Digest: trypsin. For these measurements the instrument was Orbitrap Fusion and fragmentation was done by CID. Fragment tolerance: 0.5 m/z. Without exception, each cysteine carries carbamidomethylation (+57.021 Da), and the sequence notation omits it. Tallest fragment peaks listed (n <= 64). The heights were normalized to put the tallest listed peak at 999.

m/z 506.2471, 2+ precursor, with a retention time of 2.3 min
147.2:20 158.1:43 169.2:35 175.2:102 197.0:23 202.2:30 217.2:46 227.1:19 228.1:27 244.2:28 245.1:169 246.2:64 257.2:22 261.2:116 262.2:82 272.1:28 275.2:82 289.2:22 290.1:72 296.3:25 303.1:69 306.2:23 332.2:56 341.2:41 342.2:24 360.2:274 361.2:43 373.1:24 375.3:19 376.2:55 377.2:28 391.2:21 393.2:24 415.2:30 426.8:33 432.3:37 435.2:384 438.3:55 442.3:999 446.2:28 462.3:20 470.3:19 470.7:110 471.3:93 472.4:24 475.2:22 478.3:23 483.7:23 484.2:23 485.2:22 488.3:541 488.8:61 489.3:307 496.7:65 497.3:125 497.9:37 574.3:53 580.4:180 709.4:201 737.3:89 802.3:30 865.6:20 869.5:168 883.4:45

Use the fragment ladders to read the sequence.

With m/z 506.2471 and charge 2+, the precursor has a neutral mass of 1010.480 Da.

Series: y; read from: C-terminus; start: water plus a proton (19.018):
y1 147.2: +128.2 = K/Q
y2 275.2: +128.0 = K/Q
y3 438.3: +163.1 = Y
y5 580.4: +142.1 = tentatively A + A
y6 709.4: +129.0 = E
y7 869.5: +160.1 = C(+57.02)
From the last y ion up to MH+: 142.0 = tentatively A + A

b series | from N-terminus | start H+ (1.007):
b? 303.1: +302.1 = a stretch that the mass alone does not identify
b? 432.3: +129.2 = E
b? 574.3: +142.0 = tentatively A + A
b? 737.3: +163.0 = Y
Last b ion to MH+ minus water: 256.2 = tentatively K/Q + K/Q

What the steps support is [gap 142.0]CE[gap 142.0]Y(K/Q)(K/Q); they leave the rest open.

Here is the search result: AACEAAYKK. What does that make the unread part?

142.0 Da is AA, whose residues add up to 142.074.
142.0 Da is AA, whose residues add up to 142.074.
Its calculated mass is 1010.486 Da, and the precursor gives 1010.480.

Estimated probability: 99%
Peak labels:
147.2: y1
275.2: y2
438.3: y3
580.4: y5
709.4: y6
869.5: y7
435.2: y7++
470.7: y8++
303.1: b3
432.3: b4
574.3: b6
737.3: b7
475.2: a5
497.3: prec-H2O++